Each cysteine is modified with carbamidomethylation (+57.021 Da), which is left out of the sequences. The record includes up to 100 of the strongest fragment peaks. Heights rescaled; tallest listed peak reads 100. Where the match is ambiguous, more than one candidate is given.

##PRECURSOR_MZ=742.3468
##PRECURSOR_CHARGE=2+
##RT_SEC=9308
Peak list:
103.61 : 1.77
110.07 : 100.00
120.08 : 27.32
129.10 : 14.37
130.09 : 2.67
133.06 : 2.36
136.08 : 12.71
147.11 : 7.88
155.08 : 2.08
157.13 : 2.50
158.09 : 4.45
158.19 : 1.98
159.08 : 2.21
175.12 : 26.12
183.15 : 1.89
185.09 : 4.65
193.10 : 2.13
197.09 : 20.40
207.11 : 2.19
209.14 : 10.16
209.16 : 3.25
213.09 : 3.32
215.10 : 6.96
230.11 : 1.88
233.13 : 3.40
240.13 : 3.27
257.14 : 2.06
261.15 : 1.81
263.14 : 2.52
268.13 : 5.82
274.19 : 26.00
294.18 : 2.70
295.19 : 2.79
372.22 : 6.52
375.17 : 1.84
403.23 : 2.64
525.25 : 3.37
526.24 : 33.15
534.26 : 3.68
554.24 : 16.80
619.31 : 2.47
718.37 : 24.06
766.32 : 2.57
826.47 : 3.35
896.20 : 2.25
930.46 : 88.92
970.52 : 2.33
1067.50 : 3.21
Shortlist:
* (pyro)-QASFHPDVSEEVR: very high
Modified residues: cyclisation to pyroglutamate on the N-terminus | Elemental formula: C64H94N18O23 | Matched intensity: 74% | Bonds covered: 7 of 12 | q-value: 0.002 | Organism: Felis catus | Residues whose order the peaks leave open: Q1-F4, P6-D7, S9-E10
Marked peaks:
y1+ +R	175.12
y2+ +V	274.19
y3+ +E	403.23
y5+ +SE	619.31
y6+ +V	718.37
y8+ +PD	930.46
y9++ +H	534.26
b5+	554.24
b7+ +PD	766.32
y1-NH3+	158.09
y9-H2O++	525.25
a2+	155.08
a5+	526.24
internal AS	159.08
internal PD-CO	185.09
internal PD	213.09
internal DV	215.10
Imm-H	110.07
Imm-F	120.08

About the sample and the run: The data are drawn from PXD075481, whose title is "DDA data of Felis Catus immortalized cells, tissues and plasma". The sample derives from Felis catus. The sample: material: brain tissue; health: healthy. Protein cleavage by trypsin. MS instrument: Q Exactive HF | fragmentation: HCD.